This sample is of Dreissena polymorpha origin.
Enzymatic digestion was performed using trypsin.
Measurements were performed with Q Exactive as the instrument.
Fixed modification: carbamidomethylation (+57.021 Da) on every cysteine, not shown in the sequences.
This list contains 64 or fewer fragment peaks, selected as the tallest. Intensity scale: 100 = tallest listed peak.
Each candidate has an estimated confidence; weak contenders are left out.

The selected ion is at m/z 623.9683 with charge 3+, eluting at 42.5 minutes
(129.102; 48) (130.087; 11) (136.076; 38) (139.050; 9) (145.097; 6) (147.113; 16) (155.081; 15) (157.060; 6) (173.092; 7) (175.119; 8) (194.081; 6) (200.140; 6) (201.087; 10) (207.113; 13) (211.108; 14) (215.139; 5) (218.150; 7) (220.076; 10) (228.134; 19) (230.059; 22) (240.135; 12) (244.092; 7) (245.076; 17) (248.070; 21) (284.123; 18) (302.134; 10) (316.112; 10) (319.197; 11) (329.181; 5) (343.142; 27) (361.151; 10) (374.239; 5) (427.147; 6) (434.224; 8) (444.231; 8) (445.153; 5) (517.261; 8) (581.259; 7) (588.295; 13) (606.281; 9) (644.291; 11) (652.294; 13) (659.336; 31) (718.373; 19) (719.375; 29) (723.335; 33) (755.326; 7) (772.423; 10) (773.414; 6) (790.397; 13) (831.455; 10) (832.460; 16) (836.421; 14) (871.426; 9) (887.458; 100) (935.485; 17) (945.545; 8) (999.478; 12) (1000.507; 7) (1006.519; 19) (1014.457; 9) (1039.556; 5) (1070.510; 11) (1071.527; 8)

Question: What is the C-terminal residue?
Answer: The residue is lysine (K).

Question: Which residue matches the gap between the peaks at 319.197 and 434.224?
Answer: The gap comes to 115.027. The residue that fits is aspartate (D), residue mass 115.027.

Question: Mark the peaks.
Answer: 147.113: y1, 218.150: y2, 319.197: y3, 434.224: y4, 581.259: y5, 652.294: y6, 723.335: y7, 836.421: y8, 999.478: y9, 1070.510: y10, 228.134: b2, 871.426: b8, 129.102: y1-H2O, 130.087: y1-NH3, 517.261: y5-CH4SO, 588.295: y6-CH4SO, 659.336: y7-CH4SO, 772.423: y8-CH4SO, 935.485: y9-CH4SO, 1006.519: y10-CH4SO, 211.108: b2-NH3, 200.140: a2, 316.112: internal DEA, 329.181: internal AEK, 445.153: internal DEAE, 136.076: imm(Y)

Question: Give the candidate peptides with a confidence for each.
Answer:
* VQDEAEKAYIAAM(+15.99)DTAK - 99%

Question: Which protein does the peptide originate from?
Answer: 14-3-3 domain-containing protein (DPMN_189858, A0A9D4IB75), residues 148 to 164.

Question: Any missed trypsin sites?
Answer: Total missed: 1 (after K7).

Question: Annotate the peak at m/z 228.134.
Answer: The signal at m/z 228.134 corresponds to b2, namely the first 2 residues (VQ), charge 1+.

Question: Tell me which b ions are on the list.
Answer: b2 and b8.